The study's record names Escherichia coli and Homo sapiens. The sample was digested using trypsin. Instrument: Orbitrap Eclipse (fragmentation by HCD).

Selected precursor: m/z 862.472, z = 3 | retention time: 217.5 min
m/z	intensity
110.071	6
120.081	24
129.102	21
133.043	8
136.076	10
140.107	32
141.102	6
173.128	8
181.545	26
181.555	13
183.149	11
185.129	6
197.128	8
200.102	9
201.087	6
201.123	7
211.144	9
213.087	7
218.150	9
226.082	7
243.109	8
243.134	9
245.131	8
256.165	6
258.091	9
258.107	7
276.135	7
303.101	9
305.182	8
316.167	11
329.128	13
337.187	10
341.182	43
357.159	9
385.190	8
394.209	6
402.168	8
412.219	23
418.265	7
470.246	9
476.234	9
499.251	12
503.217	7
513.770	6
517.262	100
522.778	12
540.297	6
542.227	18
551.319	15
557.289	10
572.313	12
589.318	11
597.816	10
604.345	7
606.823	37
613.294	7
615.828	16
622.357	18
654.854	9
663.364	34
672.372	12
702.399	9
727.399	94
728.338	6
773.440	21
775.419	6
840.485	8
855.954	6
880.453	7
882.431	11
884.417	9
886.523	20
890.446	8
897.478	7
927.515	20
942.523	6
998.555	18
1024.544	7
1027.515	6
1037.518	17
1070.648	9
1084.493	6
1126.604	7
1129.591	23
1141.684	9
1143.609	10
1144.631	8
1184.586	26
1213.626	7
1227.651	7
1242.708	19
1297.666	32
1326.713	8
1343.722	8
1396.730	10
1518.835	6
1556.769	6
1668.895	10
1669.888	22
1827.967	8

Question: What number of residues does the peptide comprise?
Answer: 24 amino acid residues.

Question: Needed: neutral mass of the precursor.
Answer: Applying (m/z − 1.00728) × 3 yields 2584.394 Da.

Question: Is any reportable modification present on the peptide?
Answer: No reportable modification.

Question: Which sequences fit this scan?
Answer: QAAQKLEQFVSILMASIPLPDKAS - 99%

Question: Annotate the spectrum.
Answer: y_5 = 517.26; y_7 = 727.40; internal PDK = 341.18; b_11-H2O²⁺ = 606.82; b_12-H2O²⁺ = 663.36; imm(F) = 120.08; internal PDKA = 412.22; y_11 = 1129.59; y_9 = 927.52; internal PLPDKA = 622.36; y_10 = 998.56; b_11²⁺ = 615.83; internal PLPDK = 551.32; b_12²⁺ = 672.37; y_5-H2O = 499.25; b_10²⁺ = 572.31; b_9²⁺ = 522.78; internal LMA = 316.17; b_10 = 1143.61; b_2 = 200.10; y_3 = 305.18; b_12 = 1343.72; b_12-NH3 = 1326.71; y_8 = 840.49; b_8-NH3 = 880.45; b_11-NH3 = 1213.63; b_8 = 897.48; b_9-H2O²⁺ = 513.77; b_9-NH3 = 1027.52

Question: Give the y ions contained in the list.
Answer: y3, y5, y7, y8, y9, y10 and y11.

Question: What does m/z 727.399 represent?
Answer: m/z 727.399: y_7, the last 7 residues (PLPDKAS), charge 1+.